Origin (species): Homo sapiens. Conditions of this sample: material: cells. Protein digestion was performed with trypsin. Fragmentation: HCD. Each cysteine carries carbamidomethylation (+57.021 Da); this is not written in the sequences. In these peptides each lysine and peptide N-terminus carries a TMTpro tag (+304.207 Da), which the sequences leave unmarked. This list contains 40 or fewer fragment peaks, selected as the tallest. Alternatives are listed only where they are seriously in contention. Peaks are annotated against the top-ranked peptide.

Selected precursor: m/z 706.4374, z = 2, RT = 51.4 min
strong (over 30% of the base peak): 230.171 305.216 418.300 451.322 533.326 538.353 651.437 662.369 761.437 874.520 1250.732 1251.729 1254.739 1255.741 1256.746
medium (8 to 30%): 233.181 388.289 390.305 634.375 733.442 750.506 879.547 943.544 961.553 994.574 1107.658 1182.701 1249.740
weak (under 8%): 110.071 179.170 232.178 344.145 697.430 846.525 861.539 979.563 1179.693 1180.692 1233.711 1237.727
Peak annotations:
305.216	intact tag
344.145	DEV internal
390.305	a1
418.300	b1
451.322	y1
533.326	b2
538.353	y2
634.375	a3
651.437	y3
662.369	b3
697.430	precursor-H2O 2+
733.442	a4
750.506	y4
761.437	b4
846.525	a5
861.539	y5-H2O
874.520	b5
879.547	y5
943.544	b6-H2O
961.553	b6
994.574	y6
Peptide matches: {"LDEVISK": "99%"}
Modifications: only the fixed ones; Molecular formula: C51[13C]14H112N10[15N]4O19; Calculated mass: 1410.8579 Da; Intensity explained: 65%; Bond coverage: 6 of 6; Protein match: Death domain-associated protein 6 (DAXX, Q9UER7); Protein's organism: Homo sapiens; Neutral mass: 1410.860 Da; Order not fixed by the main ion series: none